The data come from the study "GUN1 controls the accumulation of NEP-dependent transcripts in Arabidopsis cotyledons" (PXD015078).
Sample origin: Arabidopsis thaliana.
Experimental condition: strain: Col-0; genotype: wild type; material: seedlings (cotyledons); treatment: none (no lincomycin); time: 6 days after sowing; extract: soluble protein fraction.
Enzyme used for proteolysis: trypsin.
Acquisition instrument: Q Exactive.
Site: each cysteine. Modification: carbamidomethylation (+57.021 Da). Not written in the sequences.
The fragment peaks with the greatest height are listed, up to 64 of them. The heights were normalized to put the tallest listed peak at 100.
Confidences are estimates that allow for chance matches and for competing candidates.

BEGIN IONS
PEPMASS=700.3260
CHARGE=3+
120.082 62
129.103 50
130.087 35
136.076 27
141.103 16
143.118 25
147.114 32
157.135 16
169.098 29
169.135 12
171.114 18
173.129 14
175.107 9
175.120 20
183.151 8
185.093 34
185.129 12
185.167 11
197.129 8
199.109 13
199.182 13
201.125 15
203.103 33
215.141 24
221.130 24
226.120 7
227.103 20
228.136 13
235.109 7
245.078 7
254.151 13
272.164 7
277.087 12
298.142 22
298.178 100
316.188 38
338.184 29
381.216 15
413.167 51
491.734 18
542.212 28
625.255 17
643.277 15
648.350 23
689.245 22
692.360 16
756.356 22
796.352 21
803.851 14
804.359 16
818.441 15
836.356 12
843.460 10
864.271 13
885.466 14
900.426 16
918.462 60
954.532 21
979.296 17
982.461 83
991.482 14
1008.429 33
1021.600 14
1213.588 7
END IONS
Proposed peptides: {"TTILPAEDEM(ox)PEIM(ox)DSFK": "strong, 90%"}
PTMs: oxidation on M10 and oxidation on M14 | Elemental formula: C90H143N19O34S2 | Explained intensity: 52% | From protein: Glutamate--glyoxylate aminotransferase 1 (GGAT1, Q9LR30) | Position in protein: 445-462 | Species: Arabidopsis thaliana | Stretches of unproven order: L4-M10, P11-E12, M14-D15, S16-F17
Assignments:
298.18 → b(3)-H2O
982.46 → y(8)
120.08 → imm(F)
918.46 → y(8)-CH4SO
413.17 → int(PAED)
129.10 → y(1)-H2O
316.19 → b(3)
130.09 → y(1)-NH3
185.09 → b(2)-H2O
203.10 → b(2)
147.11 → y(1)
542.21 → int(PAEDE)
689.25 → int(PAEDEM(ox))
756.36 → y(6)
298.14 → int(PAE)
491.73 → y(8)²⁺
692.36 → y(6)-CH4SO
381.22 → y(3)
643.28 → y(5)
175.11 → a(2)